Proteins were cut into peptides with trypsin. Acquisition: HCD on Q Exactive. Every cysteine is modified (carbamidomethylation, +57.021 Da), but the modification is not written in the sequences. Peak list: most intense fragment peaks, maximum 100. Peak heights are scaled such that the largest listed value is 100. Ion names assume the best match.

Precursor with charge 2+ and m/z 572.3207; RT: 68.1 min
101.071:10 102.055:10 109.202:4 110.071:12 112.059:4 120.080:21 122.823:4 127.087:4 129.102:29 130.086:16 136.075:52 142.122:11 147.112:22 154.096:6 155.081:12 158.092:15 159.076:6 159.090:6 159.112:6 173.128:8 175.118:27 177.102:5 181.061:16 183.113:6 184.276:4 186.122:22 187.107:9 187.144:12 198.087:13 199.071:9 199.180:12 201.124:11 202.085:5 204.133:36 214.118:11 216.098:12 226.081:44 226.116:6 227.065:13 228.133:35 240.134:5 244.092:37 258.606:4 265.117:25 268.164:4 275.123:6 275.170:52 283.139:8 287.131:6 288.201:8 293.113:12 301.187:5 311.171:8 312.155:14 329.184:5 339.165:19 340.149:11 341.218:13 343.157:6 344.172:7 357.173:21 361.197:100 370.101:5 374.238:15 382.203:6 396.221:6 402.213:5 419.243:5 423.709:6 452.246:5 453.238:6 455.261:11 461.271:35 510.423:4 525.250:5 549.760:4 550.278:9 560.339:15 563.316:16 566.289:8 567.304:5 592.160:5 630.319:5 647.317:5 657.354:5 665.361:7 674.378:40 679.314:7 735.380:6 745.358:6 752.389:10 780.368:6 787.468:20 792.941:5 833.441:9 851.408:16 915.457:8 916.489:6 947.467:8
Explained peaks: {"147.112": "y1", "204.133": "y2", "275.170": "y3", "374.238": "y4", "461.271": "y5", "560.339": "y6", "674.378": "y7", "787.468": "y8", "244.092": "b2", "357.173": "b3", "129.102": "y1-H2O", "130.086": "y1-NH3", "186.122": "y2-H2O", "187.107": "y2-NH3", "657.354": "y7-NH3", "226.081": "b2-H2O", "227.065": "b2-NH3", "339.165": "b3-H2O", "340.149": "b3-NH3", "452.246": "b4-H2O", "453.238": "b4-NH3", "566.289": "b5-H2O", "665.361": "b6-H2O", "752.389": "b7-H2O", "101.071": "a1", "216.098": "a2", "329.184": "a3", "563.316": "p-H2O(2+)", "228.133": "int VAG", "341.218": "int IIN"}
Hits:
  QDIINVSVAGK - 99%
PTMs: none | Explained intensity: 46% | Backbone bonds with an ion: 9 of 10 | Order not shown by the fragments: Q1-D2